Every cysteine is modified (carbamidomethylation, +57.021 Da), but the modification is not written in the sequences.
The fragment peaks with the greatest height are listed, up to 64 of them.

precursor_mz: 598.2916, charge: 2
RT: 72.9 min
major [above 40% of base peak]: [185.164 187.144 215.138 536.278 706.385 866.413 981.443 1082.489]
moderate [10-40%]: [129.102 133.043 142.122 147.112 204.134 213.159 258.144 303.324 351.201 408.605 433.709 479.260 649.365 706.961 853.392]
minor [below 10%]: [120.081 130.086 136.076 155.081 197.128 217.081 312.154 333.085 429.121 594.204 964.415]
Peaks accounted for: 147.112 = y1 | 204.134 = y2 | 351.201 = y3 | 479.260 = y4 | 536.278 = y5 | 649.365 = y6 | 706.385 = y7 | 866.413 = y8 | 433.709 = y8^2+ | 981.443 = y9 | 1082.489 = y10 | 215.138 = b2 | 129.102 = y1-18 | 130.086 = y1-17 | 964.415 = y9-17 | 197.128 = b2-18 | 312.154 = b3-18 | 187.144 = a2 | 217.081 = internal-TD | 333.085 = internal-DCG | 120.081 = imm. F | 133.043 = imm. C(cam)
Sequence: ITDCGLGQFGK
Estimated probability: 0.99
Explained intensity: 71%
Source protein: ModE repressor domain protein (NAMH_1294, B9L5P9)
Residues: 48-58
Observed mass: 1194.569 Da

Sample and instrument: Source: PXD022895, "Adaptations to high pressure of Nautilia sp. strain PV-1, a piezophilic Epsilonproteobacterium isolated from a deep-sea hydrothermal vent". The origin of the sample is Nautilia sp. PV-1. The sample was digested using trypsin. MS/MS acquired on Q Exactive HF.